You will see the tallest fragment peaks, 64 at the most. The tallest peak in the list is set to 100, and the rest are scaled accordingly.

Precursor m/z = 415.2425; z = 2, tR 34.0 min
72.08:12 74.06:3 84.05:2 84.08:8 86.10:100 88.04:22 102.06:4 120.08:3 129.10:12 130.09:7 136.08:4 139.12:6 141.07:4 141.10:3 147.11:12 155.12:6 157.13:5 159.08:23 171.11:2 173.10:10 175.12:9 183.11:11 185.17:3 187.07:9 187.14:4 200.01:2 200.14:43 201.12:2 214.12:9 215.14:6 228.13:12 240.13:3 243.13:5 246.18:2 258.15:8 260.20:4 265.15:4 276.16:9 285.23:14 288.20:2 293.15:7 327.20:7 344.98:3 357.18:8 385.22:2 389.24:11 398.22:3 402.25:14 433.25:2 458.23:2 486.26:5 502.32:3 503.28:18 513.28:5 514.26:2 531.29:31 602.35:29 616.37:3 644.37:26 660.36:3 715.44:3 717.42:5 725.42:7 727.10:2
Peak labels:
147.11	y1
276.16	y2
389.24	y3
503.28	y4
602.35	y5
715.44	y6
228.13	b2
327.20	b3
129.10	y1-18
130.09	y1-17
258.15	y2-18
486.26	y4-17
200.14	a2
214.12	int VN
215.14	int LE-28
243.13	int LE
357.18	int NLE
72.08	Imm-V
84.05	Imm-E-18
84.08	Imm-K-17
86.10	Imm-L/I
102.06	Imm-E
Putative peptide: NLVNLEK - 99%
PTMs: none
Theoretical neutral mass: 828.4705 Da
Mass error: -0.1 ppm
Measured neutral mass: 828.470 Da
Residues the ladder does not order: none

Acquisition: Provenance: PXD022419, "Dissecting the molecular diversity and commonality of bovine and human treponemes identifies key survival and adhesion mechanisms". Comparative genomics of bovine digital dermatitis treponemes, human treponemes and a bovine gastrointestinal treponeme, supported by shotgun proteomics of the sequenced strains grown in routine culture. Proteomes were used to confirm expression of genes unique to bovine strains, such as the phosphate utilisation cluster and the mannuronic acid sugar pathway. Conditions of this sample: organism: Treponema phagedenis; material: cell pellet. The digesting enzyme was trypsin. These spectra were measured on Q Exactive.